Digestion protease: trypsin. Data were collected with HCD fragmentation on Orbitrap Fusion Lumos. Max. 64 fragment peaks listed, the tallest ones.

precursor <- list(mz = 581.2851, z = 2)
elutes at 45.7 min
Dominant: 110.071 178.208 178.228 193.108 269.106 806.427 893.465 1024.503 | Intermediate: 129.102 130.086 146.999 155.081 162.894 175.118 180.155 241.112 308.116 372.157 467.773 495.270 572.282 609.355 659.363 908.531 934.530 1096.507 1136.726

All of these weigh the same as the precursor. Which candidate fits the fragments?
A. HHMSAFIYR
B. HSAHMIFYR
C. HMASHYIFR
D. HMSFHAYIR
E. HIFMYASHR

Choose D, HMSFHAYIR. Matched b and y ions: 2 for A, 2 for B, 4 for C, 6 for D and 2 for E.

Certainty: 0.99
Fragment ions: 893.465 (y7) | 1024.503 (y8) | 269.106 (b2) | 110.071 (H immonium) | 806.427 (y6) | 659.363 (y5) | 241.112 (a2) | 572.282 (prec-18^2+) | 175.118 (y1)